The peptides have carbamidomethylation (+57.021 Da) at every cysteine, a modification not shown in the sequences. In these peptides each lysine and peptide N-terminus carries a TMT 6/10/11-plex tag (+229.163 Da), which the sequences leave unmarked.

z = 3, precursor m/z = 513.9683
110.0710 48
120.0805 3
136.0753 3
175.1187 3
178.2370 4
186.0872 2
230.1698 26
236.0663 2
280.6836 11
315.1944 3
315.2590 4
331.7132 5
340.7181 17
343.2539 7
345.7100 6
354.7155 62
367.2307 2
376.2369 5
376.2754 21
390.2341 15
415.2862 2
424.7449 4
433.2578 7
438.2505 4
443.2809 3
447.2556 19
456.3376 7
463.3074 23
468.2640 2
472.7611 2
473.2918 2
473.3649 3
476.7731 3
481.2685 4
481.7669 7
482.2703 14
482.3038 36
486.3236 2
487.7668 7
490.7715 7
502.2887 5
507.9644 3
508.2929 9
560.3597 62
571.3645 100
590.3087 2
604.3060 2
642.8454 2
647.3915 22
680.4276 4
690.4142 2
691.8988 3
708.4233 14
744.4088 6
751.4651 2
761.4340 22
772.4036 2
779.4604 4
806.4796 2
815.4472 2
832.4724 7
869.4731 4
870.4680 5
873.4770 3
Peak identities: 376.2754 y(1) +K; 463.3074 y(2) +S; 560.3597 y(3) +P; 280.6836 y(3)++; 647.3915 y(4) +S; 761.4340 y(5) +N; 832.4724 y(6) +A; 343.2539 b(1) +L; 456.3376 b(2) +I; 571.3645 b(3) +D; 708.4233 b(4) +H; 354.7155 b(4)++; 779.4604 b(5) +A; 390.2341 b(5)++; 447.2556 b(6)++ +N; 490.7715 b(7)++ +S; 315.1944 y(4)-H2O++; 744.4088 y(5)-NH3; 815.4472 y(6)-NH3; 690.4142 b(4)-H2O; 345.7100 b(4)-H2O++; 438.2505 b(6)-H2O++; 481.7669 b(7)-H2O++; 315.2590 a(1); 680.4276 a(4); 751.4651 a(5); 507.9644 precursor-H2O+++; 508.2929 precursor-NH3+++; 186.0872 int. AN; 110.0710 Imm-H; 230.1698 cleaved tag
Top hit: LIDHANSPSK
Assignment confidence: secure, 99%
Modified residues: only the fixed ones
Share of listed intensity explained: 76%
Backbone bonds with an ion: 9 of 9
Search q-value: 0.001
Observed mass: 1538.883 Da
Specificity: one end was not made by the enzyme

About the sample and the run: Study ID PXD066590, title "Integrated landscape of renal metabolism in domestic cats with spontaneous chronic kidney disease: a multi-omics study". Taxon: Felis catus. Conditions of this sample: material: kidney medulla. Digestion enzyme: trypsin. MS used: Orbitrap Fusion Lumos.